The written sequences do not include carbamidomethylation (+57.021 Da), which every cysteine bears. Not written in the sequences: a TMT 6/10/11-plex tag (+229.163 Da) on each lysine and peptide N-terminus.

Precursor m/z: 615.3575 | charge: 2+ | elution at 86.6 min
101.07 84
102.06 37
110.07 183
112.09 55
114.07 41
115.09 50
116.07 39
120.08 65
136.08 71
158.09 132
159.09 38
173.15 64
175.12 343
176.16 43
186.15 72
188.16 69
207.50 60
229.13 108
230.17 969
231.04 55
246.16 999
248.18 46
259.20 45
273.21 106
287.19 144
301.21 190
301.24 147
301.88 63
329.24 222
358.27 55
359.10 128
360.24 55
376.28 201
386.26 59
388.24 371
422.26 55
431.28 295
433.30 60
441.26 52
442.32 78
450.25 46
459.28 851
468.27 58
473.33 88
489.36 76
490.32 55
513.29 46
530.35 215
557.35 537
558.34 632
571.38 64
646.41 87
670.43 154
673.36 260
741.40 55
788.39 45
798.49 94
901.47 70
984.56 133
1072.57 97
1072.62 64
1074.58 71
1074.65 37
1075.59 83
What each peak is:
mz,ion
175.12,y1+ +R
246.16,y2+ +A
673.36,y6+
788.39,y7+ +D
901.47,y8+ +L
329.24,b1+ +V
442.32,b2+ +L
557.35,b3+ +D
670.43,b4+ +L
798.49,b5+ +Q
984.56,b7+ +AD
158.09,y1-NH3+
229.13,y2-NH3+
301.24,a1+
101.07,Q immonium
112.09,R-NH3 immonium
230.17,cleaved tag
Assignment: VLDLQADAR, 0.99
Modified residues: only the fixed ones
Formula: C50[13C]4H93N14[15N]O17
Calculated mass: 1228.6978 Da
Source protein: Endoplasmic reticulum transmembrane helix translocase (Atp13a1, Q9EPE9)
Taxon: Mus musculus
Residues the ladder does not order: A6-D7

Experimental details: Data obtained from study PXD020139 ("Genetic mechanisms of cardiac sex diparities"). Sample source (organism): Mus musculus. Experimental condition: material: heart; mixed conditions: sexes and strains or genotypes in one TMT set; fraction: 3. Peptides were generated by digestion with trypsin. Fragmentation by HCD; spectra measured on Q Exactive HF.